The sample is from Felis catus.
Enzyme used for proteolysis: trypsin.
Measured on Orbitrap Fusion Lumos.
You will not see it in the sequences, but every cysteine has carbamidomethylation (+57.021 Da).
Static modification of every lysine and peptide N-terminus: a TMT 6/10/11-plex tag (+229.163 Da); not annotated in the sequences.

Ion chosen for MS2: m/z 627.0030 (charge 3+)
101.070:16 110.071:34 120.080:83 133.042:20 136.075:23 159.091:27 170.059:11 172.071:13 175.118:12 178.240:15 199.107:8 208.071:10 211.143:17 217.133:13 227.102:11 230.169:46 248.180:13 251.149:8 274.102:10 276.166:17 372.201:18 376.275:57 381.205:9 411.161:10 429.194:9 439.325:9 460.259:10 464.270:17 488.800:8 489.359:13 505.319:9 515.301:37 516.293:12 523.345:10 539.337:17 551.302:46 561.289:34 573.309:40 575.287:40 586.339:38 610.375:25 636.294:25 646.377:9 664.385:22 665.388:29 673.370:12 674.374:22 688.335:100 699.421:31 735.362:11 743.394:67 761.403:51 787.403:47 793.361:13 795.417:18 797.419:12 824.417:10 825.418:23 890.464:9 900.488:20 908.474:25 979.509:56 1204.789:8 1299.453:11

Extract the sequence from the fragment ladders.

For precursor m/z 627.0030 and charge 3+: neutral mass 1877.987 Da.

y ladder as read from the C-terminus, with water plus a proton (19.018) as the base:
y1 175.118: +156.100 = R
y ion 516.293: +341.175 = residues not identified by this step
y ion 573.309: +57.016 = G
y ion 688.335: +115.026 = perhaps D
y ion 787.403: +99.068 = V
y ion 900.488: +113.085 = L/I
Delta mass, final y ion to intact peptide (MH+): 978.51 = residues not identified by this step

In the b series, reading runs from the N-terminus and begins at a proton (1.007):
b ion 561.289: +560.282 = residues not identified by this step
b ion 674.374: +113.085 = L/I
b ion 761.403: +87.029 = S
b ion 908.474: +147.071 = F
b ion 979.509: +71.035 = A

What the steps support is {560.282}LSFALV{115.026}G{341.175}R; they leave the rest open. Any L could be I.

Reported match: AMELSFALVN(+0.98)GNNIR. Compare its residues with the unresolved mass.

560.282 = (+229.16)-AME (calculated 560.283)
115.026 = N(+0.98) (calculated 115.027)
341.175 = NNI (calculated 341.170)
Total: 1877.987 Da calculated, 1877.987 Da from the precursor.

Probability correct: 0.99
Ions assigned:
- Imm-F, 120.080
- y1, 175.118
- intact tag, 230.169
- y4, 516.293
- b3, 561.289
- y5, 573.309
- a4, 646.377
- b4, 674.374
- y6, 688.335
- b5-H2O, 743.394
- b5, 761.403
- y7, 787.403
- b6-H2O, 890.464
- y8, 900.488
- b6, 908.474
- b7, 979.509